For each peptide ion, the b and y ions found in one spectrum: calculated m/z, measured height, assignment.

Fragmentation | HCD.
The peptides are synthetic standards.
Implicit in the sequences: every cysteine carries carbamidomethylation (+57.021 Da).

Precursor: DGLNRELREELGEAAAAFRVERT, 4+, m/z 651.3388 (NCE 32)
[276.167,769] <y2>
[477.759,513] <b8^2>
[504.278,513] <y4>
[542.281,513] <b9^2>
[546.301,1538] <y10^2>
[602.315,256] <y16^3>
[606.802,1282] <b10^2>
[610.823,513] <y11^2>
[639.333,3076] <y12^2>
[640.010,9999] <y17^3>
[683.024,769] <y18^3>
[685.326,2563] <b6>
[691.855,256] <b12^2>
[695.875,1538] <y13^2>
[700.359,256] <b19^3>
[756.376,1282] <b13^2>
[760.397,513] <y14^2>
[776.396,769] <b21^3>
[791.895,769] <b14^2>
[824.918,513] <y15^2>
[827.413,769] <b15^2>
[828.430,256] <b22^3>
[862.932,769] <b16^2>
[898.450,513] <b17^2>

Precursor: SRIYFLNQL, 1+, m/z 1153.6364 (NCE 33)
[244.140,8534] <b2>
[357.224,3901] <b3>
[374.203,3659] <y3>
[520.288,5610] <b4>
[667.356,5610] <b5>
[894.483,9999] <b7>
[1022.542,9267] <b8>

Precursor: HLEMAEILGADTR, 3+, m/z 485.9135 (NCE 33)
[175.119,900] <y1>
[251.150,1600] <b2>
[276.167,7900] <y2>
[291.639,100] <b5^2>
[316.672,400] <y6^2>
[356.160,200] <b6^2>
[373.214,300] <y7^2>
[380.193,1000] <b3>
[391.194,600] <y3>
[437.735,600] <y8^2>
[462.231,800] <y4>
[473.254,600] <y9^2>
[511.233,1100] <b4>
[519.252,9999] <y5>
[533.273,1800] <b10^2>
[538.774,500] <y10^2>
[582.270,1800] <b5>
[603.295,400] <y11^2>
[632.336,3401] <y6>
[711.313,6498] <b6>
[745.420,700] <y7>
[824.397,2199] <b7>
[874.463,600] <y8>
[945.500,200] <y9>

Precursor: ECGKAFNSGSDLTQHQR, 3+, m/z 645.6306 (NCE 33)
[175.119,5898] <y1>
[220.622,2300] <y3^2>
[303.178,3200] <y2>
[391.717,1899] <y6^2>
[440.236,6401] <y3>
[449.230,1700] <y7^2>
[564.773,2800] <y10^2>
[568.295,6899] <y4>
[669.343,9999] <y5>
[695.329,1700] <y12^2>
[730.847,2099] <y13^2>
[782.427,3401] <y6>
[807.345,2199] <b7>
[823.406,2900] <y15^2>
[897.454,3999] <y7>
[984.486,2600] <y8>
[1041.507,3999] <y9>
[1128.539,1899] <y10>
[1242.582,2099] <y11>
[1460.688,1500] <y13>

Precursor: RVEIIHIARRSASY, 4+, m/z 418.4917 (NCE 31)
[256.177,300] <b2>
[354.193,4599] <y9^3>
[363.561,100] <b9^3>
[370.196,100] <y6^2>
[374.727,900] <b6^2>
[385.219,4099] <b3>
[391.888,400] <y10^3>
[405.714,3100] <y7^2>
[431.269,100] <b7^2>
[462.257,9398] <y8^2>
[498.303,4799] <b4>
[505.619,300] <y13^3>
[530.786,9999] <y9^2>
[583.283,400] <y5>
[587.328,1100] <y10^2>
[611.388,2800] <b5>
[643.870,200] <y11^2>
[708.391,300] <y12^2>
[748.446,200] <b6>

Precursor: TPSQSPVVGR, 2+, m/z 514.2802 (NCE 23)
[175.119,200] <y1>
[199.108,3100] <b2>
[232.140,1200] <y2>
[286.140,600] <b3>
[331.209,600] <y3>
[371.714,100] <y7^2>
[414.198,1899] <b4>
[415.230,2400] <y8^2>
[430.277,200] <y4>
[463.756,9999] <y9^2>
[501.230,2400] <b5>
[527.330,5698] <y5>
[614.362,6298] <y6>
[742.421,1899] <y7>
[796.420,700] <b8>
[829.453,4899] <y8>
[853.441,200] <b9>
[926.505,200] <y9>

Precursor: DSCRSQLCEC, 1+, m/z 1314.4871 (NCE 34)
[179.048,300] <y1>
[203.066,100] <b2>
[308.091,800] <y2>
[363.097,700] <b3>
[468.122,1700] <y3>
[519.198,2900] <b4>
[581.206,1000] <y4>
[606.230,2300] <b5>
[709.264,300] <y5>
[734.289,1000] <b6>
[796.296,400] <y6>
[847.373,700] <b7>
[952.398,900] <y7>
[1007.403,500] <b8>
[1112.428,600] <y8>
[1136.446,3000] <b9>
[1199.460,9999] <y9>

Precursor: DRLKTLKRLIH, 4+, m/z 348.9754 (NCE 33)
[156.077,9999] <y1>
[257.161,100] <b4^2>
[260.513,200] <y6^3>
[269.161,600] <y2>
[269.677,200] <y4^2>
[272.135,6899] <b2>
[294.196,700] <y7^3>
[307.685,600] <b5^2>
[333.724,2500] <y5^2>
[337.886,200] <b8^3>
[382.245,400] <y3>
[385.219,1600] <b3>
[390.266,3899] <y6^2>
[413.275,100] <b10^3>
[440.790,2900] <y7^2>
[504.837,200] <y8^2>
[506.325,200] <b8^2>
[513.314,2099] <b4>
[538.346,600] <y4>
[666.441,1300] <y5>
[779.525,200] <y6>

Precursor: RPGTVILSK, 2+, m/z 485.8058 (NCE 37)
[147.113,4099] <y1>
[234.145,6801] <y2>
[254.161,200] <b2>
[256.153,200] <b5^2>
[312.695,300] <b6^2>
[347.229,1400] <y3>
[369.237,200] <b7^2>
[412.230,900] <b4>
[412.753,100] <b8^2>
[460.313,300] <y4>
[511.299,7797] <b5>
[624.383,9999] <b6>
[717.451,100] <y7>
[737.467,4099] <b7>
[814.503,300] <y8>
[824.499,1700] <b8>

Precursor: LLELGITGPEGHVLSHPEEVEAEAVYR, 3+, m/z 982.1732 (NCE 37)
[175.119,1500] <y1>
[227.175,7402] <b2>
[338.182,700] <y2>
[356.218,3501] <b3>
[437.251,600] <y3>
[508.288,2300] <y4>
[526.324,1100] <b5>
[637.330,600] <y5>
[646.312,400] <y11^2>
[708.367,2300] <y6>
[714.841,200] <y12^2>
[758.357,200] <y13^2>
[814.899,200] <y14^2>
[837.410,1500] <y7>
[864.434,600] <y15^2>
[932.963,500] <y16^2>
[936.479,1700] <y8>
[961.474,1200] <y17^2>
[1065.521,1600] <y9>
[1074.521,1000] <y19^2>
[1103.032,1600] <y20^2>
[1153.556,1700] <y21^2>
[1194.564,900] <y10>
[1210.098,300] <y22^2>
[1238.609,800] <y23^2>
[1291.616,9999] <y11>
[1295.151,200] <y24^2>
[1359.672,200] <y25^2>
[1428.675,2300] <y12>
[1515.707,3200] <y13>
[1628.792,2800] <y14>
[1727.860,900] <y15>
[1921.940,200] <y17>

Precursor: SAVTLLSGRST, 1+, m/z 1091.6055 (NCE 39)
[159.076,3086] <b2>
[207.098,494] <y2>
[258.145,6293] <b3>
[359.193,9999] <b4>
[363.199,741] <y3>
[420.220,1111] <y4>
[472.277,3332] <b5>
[507.252,1111] <y5>
[585.361,617] <b6>
[620.336,741] <y6>
[672.393,123] <b7>
[733.420,617] <y7>
[834.468,247] <y8>
[885.515,1975] <b9>
[972.547,987] <b10>

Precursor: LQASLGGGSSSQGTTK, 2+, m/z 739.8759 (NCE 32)
[147.113,600] <y1>
[242.150,6401] <b2>
[248.160,600] <y2>
[313.187,1700] <b3>
[400.219,800] <b4>
[406.230,1600] <y4>
[534.288,900] <y5>
[621.320,800] <y6>
[708.352,1100] <y7>
[795.384,1100] <y8>
[852.406,1100] <y9>
[909.427,2400] <y10>
[966.449,9999] <y11>
[1079.533,2199] <y12>
[1166.565,3100] <y13>
[1237.602,5200] <y14>

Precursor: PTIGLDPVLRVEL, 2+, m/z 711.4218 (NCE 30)
[199.108,3200] <b2>
[312.192,900] <b3>
[369.213,1700] <b4>
[413.263,200] <y7^2>
[482.297,600] <b5>
[516.314,600] <y4>
[531.819,500] <b10^2>
[581.353,400] <b11^2>
[597.324,3000] <b6>
[612.372,400] <y11^2>
[629.398,600] <y5>
[645.874,1200] <b12^2>
[728.466,200] <y6>
[825.519,9999] <y7>
[940.546,3401] <y8>
[1053.630,1100] <y9>
[1110.652,4899] <y10>
[1223.736,2600] <y11>
[1324.783,1000] <y12>